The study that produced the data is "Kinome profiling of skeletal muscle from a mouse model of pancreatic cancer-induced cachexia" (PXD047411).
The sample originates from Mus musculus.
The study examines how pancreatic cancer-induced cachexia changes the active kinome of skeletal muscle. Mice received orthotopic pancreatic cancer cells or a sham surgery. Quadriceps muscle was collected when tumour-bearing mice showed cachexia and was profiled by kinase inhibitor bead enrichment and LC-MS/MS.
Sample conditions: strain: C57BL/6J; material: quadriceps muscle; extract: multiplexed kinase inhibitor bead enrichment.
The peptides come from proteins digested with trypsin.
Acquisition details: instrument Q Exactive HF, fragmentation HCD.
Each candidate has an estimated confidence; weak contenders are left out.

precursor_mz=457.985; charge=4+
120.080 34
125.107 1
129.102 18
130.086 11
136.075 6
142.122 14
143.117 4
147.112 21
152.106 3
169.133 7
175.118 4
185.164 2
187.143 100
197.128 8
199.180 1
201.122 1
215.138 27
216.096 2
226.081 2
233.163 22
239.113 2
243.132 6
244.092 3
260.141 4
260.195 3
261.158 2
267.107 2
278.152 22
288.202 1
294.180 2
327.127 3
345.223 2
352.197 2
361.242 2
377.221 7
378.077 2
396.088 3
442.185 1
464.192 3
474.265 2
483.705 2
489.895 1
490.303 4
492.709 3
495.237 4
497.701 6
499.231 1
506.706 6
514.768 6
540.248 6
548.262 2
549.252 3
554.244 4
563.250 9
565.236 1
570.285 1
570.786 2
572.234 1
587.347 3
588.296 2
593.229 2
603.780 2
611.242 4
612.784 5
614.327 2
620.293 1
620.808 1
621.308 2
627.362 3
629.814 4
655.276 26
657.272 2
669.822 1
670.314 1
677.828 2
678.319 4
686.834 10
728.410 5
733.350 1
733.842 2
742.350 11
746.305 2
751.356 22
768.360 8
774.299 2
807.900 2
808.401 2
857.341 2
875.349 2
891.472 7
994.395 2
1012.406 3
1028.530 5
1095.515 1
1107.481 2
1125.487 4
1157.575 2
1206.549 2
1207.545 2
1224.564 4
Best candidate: ITIENTEHYTHLVMK
Reliability: near certain
Could also be: n/a
Explained intensity: 57%
Bond coverage: 13 of 14
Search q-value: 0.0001
From protein: Titin (Ttn, A2ASS6)
Position in protein: 32464-32478
Protein's organism: Mus musculus
Neutral mass: 1827.911 Da
Annotation: y1 147.11 | y2 278.15 | y3 377.22 | y4 490.30 | y5 627.36 | y6 728.41 | y7 891.47 | y8 1028.53 | y8(2+) 514.77 | y9 1157.58 | y10(2+) 629.81 | y11(2+) 686.83 | y12(2+) 751.36 | y13(2+) 807.90 | b2 215.14 | b11(2+) 670.31 | y1-18 129.10 | y1-17 130.09 | y2-18 260.14 | y9-18(2+) 570.29 | y10-18(2+) 620.81 | y11-18(2+) 677.83 | y11-17(2+) 678.32 | y12-18(2+) 742.35 | b2-18 197.13 | a2 187.14 | NT internal 216.10 | EN-18 internal 226.08 | TH internal 239.11 | IE internal 243.13 | EN internal 244.09 | EH internal 267.11 | THL internal 352.20 | immonium Y 136.08 | y9-18(2+) 13C 570.79 | y10-18(2+) 13C 621.31 | y13(2+) 13C 808.40